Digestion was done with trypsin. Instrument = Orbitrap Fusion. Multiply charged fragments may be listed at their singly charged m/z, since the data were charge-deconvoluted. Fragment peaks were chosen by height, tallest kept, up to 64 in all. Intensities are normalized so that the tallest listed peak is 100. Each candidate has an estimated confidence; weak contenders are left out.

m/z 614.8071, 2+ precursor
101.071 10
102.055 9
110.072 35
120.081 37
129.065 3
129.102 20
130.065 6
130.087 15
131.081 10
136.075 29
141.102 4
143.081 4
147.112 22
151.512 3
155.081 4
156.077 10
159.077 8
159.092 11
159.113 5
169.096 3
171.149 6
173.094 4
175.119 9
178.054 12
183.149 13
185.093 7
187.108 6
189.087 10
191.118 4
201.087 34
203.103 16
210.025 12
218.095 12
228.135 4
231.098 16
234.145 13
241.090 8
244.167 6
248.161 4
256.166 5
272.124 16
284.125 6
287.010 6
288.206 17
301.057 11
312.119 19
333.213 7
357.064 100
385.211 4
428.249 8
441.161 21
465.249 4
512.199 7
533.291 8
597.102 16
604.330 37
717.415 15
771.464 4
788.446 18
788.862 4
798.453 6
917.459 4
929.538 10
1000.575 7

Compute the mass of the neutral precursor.
Using (m/z − 1.00728) × 2, the mass is 1227.600 Da.

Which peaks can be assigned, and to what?
y1 (147.11), y2 (234.15), y3 (333.21), y5 (533.29), y6 (604.33), y7 (717.42), y8 (788.45), b3 (312.12), b4 (441.16), b5 (512.20), y1-H2O (129.10), y1-NH3 (130.09), a3 (284.13), int. AIA (256.17), int. AEA (272.12), int. AEAI (385.21), imm Q (101.07), imm E (102.06)

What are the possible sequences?
(pyro)-QEAEAIAAEVSK
Estimated probability: 99%

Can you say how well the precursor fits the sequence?
The calculated m/z equals 614.8064; accordingly, the error equals +1.1 ppm.

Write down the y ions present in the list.
y1, y2, y3, y5, y6, y7 and y8.